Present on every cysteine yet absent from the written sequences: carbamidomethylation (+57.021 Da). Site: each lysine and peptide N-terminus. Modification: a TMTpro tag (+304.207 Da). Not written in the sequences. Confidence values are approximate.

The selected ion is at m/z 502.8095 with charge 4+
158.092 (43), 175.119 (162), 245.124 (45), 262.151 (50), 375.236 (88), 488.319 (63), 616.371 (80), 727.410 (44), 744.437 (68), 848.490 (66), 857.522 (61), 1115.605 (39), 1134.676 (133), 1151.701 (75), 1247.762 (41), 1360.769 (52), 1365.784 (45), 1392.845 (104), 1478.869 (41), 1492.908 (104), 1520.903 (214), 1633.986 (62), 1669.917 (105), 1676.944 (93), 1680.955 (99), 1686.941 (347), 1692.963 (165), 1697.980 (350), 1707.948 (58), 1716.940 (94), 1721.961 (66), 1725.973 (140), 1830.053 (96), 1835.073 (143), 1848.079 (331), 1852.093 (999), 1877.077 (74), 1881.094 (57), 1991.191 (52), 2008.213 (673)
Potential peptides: {"KREEIQQLLSR": 0.99}
Error: +0.1 ppm | Matched intensity: 37% | Cleavages seen: 8 of 10 | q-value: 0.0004 | From protein: Xin actin-binding repeat-containing protein 2 (XIRP2, A0A9F2R0K0) | Organism: Python bivittatus | Neutral mass: 2007.209 Da
Identified fragments: 175.12 is y1 +R | 262.15 is y2 +S | 375.24 is y3 +L | 488.32 is y4 +L | 744.44 is y6 +QQ | 857.52 is y7 +I | 1115.61 is y9 +EE | 1151.70 is b4 | 1392.85 is b6 +IQ | 1520.90 is b7 +Q | 1633.99 is b8 +L | 158.09 is y1-NH3 | 245.12 is y2-NH3 | 727.41 is y6-NH3 | 1134.68 is b4-NH3 | 1247.76 is b5-NH3 | 1492.91 is a7 | 2008.21 is prec

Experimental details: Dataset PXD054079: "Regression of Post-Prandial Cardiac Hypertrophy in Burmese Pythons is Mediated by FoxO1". Sample: Python bivittatus. Conditions of this sample: material: heart ventricle tissue; mixed: pooled feeding timepoints (TMT multiplex). Proteins were cut into peptides with trypsin. Instrument for these spectra: Q Exactive HF-X. Fragments with a clear isotope pattern were recalculated as singly charged ions.